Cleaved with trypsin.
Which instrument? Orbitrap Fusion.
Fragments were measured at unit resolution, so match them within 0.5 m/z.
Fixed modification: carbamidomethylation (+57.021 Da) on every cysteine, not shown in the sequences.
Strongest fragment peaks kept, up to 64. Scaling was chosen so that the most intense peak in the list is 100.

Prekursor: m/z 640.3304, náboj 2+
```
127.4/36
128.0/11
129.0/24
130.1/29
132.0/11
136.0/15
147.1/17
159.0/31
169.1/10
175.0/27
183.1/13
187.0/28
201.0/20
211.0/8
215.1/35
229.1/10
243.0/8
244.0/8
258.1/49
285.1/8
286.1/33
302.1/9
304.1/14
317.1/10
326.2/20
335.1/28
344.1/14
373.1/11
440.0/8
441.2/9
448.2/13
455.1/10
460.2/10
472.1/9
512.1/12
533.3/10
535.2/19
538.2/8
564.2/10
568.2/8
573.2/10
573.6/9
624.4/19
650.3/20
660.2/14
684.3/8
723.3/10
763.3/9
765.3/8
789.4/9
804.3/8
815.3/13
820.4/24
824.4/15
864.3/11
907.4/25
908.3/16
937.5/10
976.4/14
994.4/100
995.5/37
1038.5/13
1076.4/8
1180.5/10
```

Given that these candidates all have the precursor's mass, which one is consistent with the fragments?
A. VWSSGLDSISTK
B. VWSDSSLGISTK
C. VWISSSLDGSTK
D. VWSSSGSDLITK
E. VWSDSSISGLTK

A, VWSSGLDSISTK.

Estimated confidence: confident, 99%
What each peak is:
- y1, 147.1
- y3, 335.1
- y4, 448.2
- y5, 535.2
- y6, 650.3
- y7, 763.3
- y8, 820.4
- y9, 907.4
- y10, 994.4
- y11, 1180.5
- b2, 286.1
- b3, 373.1
- b4, 460.2
- y1-H2O, 129.0
- y3-H2O, 317.1
- y10-H2O, 976.4
- a2, 258.1
- a8, 804.3
- imm. W, 159.0
- y9+i, 908.3
- y10+i, 995.5